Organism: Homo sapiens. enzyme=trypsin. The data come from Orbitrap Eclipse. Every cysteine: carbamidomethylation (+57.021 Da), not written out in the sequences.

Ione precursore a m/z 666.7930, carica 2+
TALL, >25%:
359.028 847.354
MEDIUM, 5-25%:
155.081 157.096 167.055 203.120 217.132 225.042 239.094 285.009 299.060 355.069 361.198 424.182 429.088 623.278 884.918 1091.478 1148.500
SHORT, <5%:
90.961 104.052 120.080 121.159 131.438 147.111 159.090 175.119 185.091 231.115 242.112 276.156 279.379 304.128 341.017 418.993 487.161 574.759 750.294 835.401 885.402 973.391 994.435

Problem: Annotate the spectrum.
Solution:
175.119 → y(1) +R
361.198 → y(2) +W
750.294 → y(5) +NCD
847.354 → y(6) +P
424.182 → y(6)^2+
994.435 → y(7) +F
1091.478 → y(8) +P
1148.500 → y(9) +G
574.759 → y(9)^2+
623.278 → y(10)^2+ +P
185.091 → b(2) +SP
242.112 → b(3) +G
157.096 → a(2)
487.161 → internal PNCD
120.080 → Imm-F
159.090 → Imm-W

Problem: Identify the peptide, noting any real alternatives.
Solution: SPGPFPNCDWR (very strong, 99%)

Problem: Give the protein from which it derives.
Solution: Mediator of RNA polymerase II transcription subunit 23 (MED23, Q9ULK4), residues 1083 to 1093.